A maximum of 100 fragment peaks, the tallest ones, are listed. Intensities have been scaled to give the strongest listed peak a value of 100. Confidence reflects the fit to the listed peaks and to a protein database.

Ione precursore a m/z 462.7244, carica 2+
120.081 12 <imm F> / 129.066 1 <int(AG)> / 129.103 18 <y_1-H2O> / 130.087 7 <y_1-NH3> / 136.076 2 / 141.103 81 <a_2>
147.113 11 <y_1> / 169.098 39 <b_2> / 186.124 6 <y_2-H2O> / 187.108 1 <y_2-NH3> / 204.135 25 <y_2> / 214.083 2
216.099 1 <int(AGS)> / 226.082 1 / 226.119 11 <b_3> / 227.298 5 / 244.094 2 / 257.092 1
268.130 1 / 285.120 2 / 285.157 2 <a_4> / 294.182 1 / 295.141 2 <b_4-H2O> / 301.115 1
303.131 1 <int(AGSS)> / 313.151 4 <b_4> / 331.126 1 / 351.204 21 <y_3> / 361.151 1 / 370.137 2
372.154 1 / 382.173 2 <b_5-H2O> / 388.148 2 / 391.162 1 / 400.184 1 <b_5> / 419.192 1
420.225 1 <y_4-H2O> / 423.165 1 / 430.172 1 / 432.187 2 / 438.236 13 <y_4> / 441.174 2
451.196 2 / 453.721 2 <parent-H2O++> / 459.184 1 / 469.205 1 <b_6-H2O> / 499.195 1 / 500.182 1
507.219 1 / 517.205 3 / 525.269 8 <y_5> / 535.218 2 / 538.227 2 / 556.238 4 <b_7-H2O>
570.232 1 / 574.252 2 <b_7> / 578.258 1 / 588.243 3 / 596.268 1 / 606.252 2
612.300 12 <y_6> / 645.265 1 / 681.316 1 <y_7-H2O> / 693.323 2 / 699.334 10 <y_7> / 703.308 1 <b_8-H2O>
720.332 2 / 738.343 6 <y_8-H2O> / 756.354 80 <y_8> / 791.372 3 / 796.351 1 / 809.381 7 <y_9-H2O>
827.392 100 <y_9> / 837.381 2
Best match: PAGSSSSFGK [very high]
Chemical formula: C39H61N11O15 | Theoretical neutral mass: 923.4349 Da | Error: -0.7 ppm | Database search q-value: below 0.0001 | Protein match: Small ribosomal subunit protein uS17z (RPS11A, P16181) | Location: 145-154 | Protein's organism: Arabidopsis thaliana | Termini: one end was not made by the enzyme | Order not shown by the fragments: none

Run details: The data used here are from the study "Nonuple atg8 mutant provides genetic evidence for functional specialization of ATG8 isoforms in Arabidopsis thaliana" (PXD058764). Sample organism: Arabidopsis thaliana. Seedlings in ½ MS or nitrogen-free ½ MS overnight, 50 µM biotin 1 h; streptavidin pull-down, on-bead trypsin digestion; nanoLC C18 120 min gradient, Orbitrap Exploris 480 DDA with FAIMS (CV −45/−60/−75 V). Sample details: strain: Col-0; material: seedlings, 7-day-old; extract: streptavidin pull-down of biotinylated proteins, on-bead trypsin digest. Protease used: trypsin. The peptide ions were fragmented by HCD; the mass spectrometer was Orbitrap Exploris 480.